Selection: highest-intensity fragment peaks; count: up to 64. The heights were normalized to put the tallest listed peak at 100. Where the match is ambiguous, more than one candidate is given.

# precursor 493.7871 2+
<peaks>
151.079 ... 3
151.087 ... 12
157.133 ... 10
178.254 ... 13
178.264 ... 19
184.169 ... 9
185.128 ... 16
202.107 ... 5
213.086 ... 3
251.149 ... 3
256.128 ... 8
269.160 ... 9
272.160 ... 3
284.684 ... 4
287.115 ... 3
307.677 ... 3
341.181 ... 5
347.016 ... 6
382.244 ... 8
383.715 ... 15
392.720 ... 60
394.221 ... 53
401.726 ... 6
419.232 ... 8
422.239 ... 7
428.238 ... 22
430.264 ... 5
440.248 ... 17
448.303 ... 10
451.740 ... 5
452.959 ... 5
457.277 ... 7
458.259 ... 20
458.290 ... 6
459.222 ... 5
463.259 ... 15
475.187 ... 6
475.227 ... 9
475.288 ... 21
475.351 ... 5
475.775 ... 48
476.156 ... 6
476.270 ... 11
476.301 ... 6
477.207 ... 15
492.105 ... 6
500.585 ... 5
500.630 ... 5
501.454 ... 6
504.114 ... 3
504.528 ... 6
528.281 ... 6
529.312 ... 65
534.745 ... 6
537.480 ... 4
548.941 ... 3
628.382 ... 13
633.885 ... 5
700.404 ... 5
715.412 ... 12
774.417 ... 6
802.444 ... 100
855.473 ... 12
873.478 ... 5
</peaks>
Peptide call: LASSVFLHI, probability 0.99
Calculated monoisotopic mass: 985.5597 Da
Error: -0.0 ppm
Explained intensity: 50%
Backbone bonds with an ion: 8 of 8
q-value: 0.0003
Protein: Adenylate cyclase type 6 (ADCY6, O43306)
Species: Homo sapiens
Precursor neutral mass: 985.560 Da
Stretches of unproven order: none
Explained peaks:
269.160	y2
382.244	y3
529.312	y4
628.382	y5
715.412	y6
802.444	y7
401.726	y7 2+
873.478	y8
185.128	b2
272.160	b3
458.259	b5
855.473	b8
428.238	b8 2+
251.149	y2-H2O
392.720	y7-H2O 2+
341.181	b4-H2O
440.248	b5-H2O
700.404	b7-H2O
419.232	b8-H2O 2+
157.133	a2
430.264	a5

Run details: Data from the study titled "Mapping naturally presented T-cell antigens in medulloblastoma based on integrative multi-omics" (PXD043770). The sample under study is from Homo sapiens. The sample: material: brain tumor tissue; clinical group: medulloblastoma; extract: HLA class I immunoprecipitation (W6/32). No enzymatic digestion preceded the measurement of these peptides. Measured on Orbitrap Fusion Lumos (CID).